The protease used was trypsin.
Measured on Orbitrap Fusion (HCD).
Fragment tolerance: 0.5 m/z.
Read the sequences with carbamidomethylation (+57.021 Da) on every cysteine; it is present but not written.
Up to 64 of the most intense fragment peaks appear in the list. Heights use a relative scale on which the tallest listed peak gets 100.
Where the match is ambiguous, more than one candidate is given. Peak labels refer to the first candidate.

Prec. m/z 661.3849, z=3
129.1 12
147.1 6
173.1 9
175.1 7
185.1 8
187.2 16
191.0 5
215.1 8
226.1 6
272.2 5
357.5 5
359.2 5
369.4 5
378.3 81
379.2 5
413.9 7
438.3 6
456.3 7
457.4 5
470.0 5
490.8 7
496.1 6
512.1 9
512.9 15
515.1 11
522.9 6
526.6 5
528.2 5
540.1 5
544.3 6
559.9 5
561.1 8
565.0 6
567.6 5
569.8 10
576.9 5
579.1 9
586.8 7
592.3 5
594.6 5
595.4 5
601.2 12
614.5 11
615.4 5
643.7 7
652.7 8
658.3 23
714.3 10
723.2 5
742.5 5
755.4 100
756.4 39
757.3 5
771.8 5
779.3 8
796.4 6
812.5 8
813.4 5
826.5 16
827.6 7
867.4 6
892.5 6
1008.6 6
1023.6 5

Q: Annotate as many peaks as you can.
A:
- y1 +R, 175.1
- y3 +AI, 359.2
- y5 +GQ, 544.3
- y6 +G, 601.2
- y7 +G, 658.3
- y8 +P, 755.4
- y8 2+, 378.3
- y9 +A, 826.5
- b7, 742.5
- b11 2+, 579.1
- b12 2+ +A, 614.5
- b17 2+, 812.5
- y8 M+1, 756.4
- y9 M+1, 827.6

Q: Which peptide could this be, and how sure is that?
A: VKKGDTLTLSLAPGGGQAIR (99%)

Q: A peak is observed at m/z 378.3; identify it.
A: At m/z 378.3 the ion is y8 2+, which denotes the last 8 residues (PGGGQAIR), charge 2+.

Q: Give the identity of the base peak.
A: For m/z 755.4, the assignment is y8: the last 8 residues (PGGGQAIR), charge 1+.

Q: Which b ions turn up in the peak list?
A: b7, b11, b12 and b17.

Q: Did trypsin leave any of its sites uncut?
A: n = 2; after K2 and K3.